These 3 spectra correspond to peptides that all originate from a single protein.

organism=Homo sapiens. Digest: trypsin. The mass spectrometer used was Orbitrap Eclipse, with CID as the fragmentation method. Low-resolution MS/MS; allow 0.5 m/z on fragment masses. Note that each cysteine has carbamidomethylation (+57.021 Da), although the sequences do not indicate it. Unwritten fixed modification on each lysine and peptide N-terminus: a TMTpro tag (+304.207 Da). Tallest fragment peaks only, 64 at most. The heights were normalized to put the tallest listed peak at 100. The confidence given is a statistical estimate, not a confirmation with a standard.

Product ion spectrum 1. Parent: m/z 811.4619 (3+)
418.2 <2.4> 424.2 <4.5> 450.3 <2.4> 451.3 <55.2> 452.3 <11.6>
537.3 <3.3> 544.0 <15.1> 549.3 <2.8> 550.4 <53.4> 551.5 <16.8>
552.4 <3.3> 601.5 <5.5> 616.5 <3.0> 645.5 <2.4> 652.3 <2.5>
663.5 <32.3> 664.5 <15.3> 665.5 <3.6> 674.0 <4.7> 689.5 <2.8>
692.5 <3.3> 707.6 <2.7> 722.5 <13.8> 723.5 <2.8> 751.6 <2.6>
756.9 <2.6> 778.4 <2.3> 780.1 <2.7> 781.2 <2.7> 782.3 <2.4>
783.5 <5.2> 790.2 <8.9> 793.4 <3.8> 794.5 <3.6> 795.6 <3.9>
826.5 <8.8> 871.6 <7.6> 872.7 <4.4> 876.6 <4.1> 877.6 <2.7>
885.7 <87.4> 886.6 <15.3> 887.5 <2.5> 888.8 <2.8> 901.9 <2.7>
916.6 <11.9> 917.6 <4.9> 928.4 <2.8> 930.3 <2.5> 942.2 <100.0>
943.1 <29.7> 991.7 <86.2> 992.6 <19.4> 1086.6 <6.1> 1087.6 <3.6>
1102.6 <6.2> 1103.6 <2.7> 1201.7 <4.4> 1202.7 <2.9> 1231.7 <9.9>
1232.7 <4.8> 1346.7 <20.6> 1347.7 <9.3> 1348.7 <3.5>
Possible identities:
* LGTLNLWEDPYYLVK - firm
Peaks accounted for: 418.2 b1, 451.3 y1, 452.3 y1+i, 544.0 y6(2+), 550.4 y2, 551.5 y2+i, 601.5 y7(2+), 616.5 b8(2+), 645.5 y3-H2O, 663.5 y3, 664.5 y3+i, 674.0 b9(2+), 689.5 b4, 722.5 b10(2+), 826.5 y4, 885.7 b12(2+), 916.6 b6, 917.6 b6+i, 942.2 b13(2+), 991.7 b14(2+), 1086.6 y6, 1087.6 y6+i, 1102.6 b7, 1103.6 b7+i, 1201.7 y7, 1202.7 y7+i, 1231.7 b8, 1232.7 b8+i, 1346.7 b9, 1347.7 b9+i

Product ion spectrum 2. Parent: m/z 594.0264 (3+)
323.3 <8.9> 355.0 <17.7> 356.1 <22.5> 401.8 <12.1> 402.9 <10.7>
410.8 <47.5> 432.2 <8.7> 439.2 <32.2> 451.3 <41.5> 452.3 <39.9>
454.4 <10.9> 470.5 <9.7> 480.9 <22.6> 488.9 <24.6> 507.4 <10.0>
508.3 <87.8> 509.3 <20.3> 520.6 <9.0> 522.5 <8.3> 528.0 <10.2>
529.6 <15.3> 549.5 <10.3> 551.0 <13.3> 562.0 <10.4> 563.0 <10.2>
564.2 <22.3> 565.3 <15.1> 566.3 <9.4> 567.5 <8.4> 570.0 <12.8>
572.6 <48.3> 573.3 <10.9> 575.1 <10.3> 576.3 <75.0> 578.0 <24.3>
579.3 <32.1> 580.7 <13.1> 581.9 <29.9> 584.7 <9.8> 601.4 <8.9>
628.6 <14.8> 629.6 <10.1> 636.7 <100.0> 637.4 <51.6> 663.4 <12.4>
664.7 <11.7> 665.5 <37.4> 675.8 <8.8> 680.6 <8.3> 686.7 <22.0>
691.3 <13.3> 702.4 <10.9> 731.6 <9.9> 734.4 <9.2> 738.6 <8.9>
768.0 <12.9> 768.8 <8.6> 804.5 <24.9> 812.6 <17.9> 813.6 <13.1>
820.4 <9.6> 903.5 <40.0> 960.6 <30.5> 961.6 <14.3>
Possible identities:
* MGVVIVGPSGAGK - firm
Peaks accounted for: 410.8 y6(2+), 439.2 y7(2+), 451.3 y1, 480.9 b7(2+), 488.9 y8(2+), 508.3 y2, 509.3 y2+i, 529.6 b8(2+), 572.6 b9(2+), 579.3 y3, 601.4 b10(2+), 636.7 b11(2+), 665.5 b12(2+), 691.3 b4, 804.5 b5, 820.4 y6, 903.5 b6, 960.6 b7, 961.6 b7+i

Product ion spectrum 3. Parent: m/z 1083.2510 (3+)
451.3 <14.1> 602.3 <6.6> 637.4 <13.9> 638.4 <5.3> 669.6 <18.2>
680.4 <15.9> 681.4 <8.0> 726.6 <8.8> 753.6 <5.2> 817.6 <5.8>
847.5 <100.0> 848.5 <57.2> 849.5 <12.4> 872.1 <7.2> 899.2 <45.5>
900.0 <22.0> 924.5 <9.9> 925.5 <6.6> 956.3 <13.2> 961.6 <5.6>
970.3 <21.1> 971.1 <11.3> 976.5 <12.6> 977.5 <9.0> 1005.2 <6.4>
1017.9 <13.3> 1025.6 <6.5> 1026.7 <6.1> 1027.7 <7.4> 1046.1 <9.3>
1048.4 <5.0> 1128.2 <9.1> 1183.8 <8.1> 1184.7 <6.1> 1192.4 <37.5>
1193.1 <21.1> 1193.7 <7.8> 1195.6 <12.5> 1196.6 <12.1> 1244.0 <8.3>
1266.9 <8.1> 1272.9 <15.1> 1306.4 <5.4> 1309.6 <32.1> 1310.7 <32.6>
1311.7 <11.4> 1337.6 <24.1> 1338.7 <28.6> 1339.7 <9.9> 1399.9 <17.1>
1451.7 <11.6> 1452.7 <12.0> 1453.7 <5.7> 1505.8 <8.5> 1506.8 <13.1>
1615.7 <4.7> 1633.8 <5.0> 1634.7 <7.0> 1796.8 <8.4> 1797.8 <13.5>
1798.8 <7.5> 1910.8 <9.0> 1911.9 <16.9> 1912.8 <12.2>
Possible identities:
* VFEPFTGLNPVQYNPYTEPLWK - firm
Peaks accounted for: 451.3 y1, 637.4 y2, 638.4 y2+i, 669.6 y8(2+), 680.4 b3, 681.4 b3+i, 726.6 y9(2+), 753.6 b11(2+), 817.6 b12(2+), 847.5 y4, 848.5 y4+i, 872.1 y11(2+), 899.2 b13(2+), 924.5 b5, 925.5 b5+i, 956.3 b14(2+), 970.3 y13(2+), 976.5 y5, 977.5 y5+i, 1025.6 b6, 1192.4 b18-H2O(2+), 1195.6 b8, 1306.4 b20(2+), 1309.6 b9, 1310.7 b9+i, 1337.6 y8, 1451.7 y9, 1452.7 y9+i, 1505.8 b11, 1633.8 b12, 1796.8 b13, 1910.8 b14

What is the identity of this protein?
Cytoplasmic dynein 2 heavy chain 1 (DYNC2H1, Q8NCM8).